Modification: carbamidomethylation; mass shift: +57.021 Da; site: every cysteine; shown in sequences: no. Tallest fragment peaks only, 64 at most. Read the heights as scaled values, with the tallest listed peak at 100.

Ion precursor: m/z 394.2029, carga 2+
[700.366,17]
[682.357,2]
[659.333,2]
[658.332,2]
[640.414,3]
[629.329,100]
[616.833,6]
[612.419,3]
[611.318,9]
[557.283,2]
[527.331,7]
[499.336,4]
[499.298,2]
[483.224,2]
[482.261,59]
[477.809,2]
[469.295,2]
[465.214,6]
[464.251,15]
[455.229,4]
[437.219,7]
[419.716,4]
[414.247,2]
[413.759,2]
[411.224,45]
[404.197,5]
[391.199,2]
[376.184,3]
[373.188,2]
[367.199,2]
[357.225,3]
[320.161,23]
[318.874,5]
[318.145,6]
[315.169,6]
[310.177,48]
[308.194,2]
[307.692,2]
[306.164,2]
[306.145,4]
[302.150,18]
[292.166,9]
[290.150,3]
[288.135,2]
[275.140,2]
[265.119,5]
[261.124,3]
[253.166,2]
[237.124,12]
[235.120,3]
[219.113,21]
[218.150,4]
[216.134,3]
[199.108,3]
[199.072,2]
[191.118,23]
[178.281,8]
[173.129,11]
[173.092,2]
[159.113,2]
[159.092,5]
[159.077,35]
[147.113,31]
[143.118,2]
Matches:
1. SAFATYK | 99%
Elemental formula: C37H54N8O11; Mass error: +0.1 ppm; Intensity explained: 78%; Measured neutral mass: 786.391 Da
Annotation: 147.113 y1, 159.077 b2, 173.092 internal AT, 191.118 internal AF-CO, 219.113 internal AF, 237.124 internal TY-CO, 265.119 internal TY, 288.135 b3-H2O, 290.150 internal AFA, 292.166 y2-H2O, 302.150 internal FAT-H2O, 306.145 b3, 306.164 y5-H2O++, 310.177 y2, 315.169 y5++, 320.161 internal FAT, 391.199 internal AFAT, 411.224 y3, 464.251 y4-H2O, 482.261 y4, 483.224 internal FATY, 611.318 y5-H2O, 629.329 y5, 682.357 y6-H2O, 700.366 y6

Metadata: The study's record names Homo sapiens and Mus musculus. Conditions of this sample: genotype: JMJD5 catalytically dead mutant. Digestion of the proteins employed trypsin. Acquisition: HCD on Orbitrap Fusion Lumos.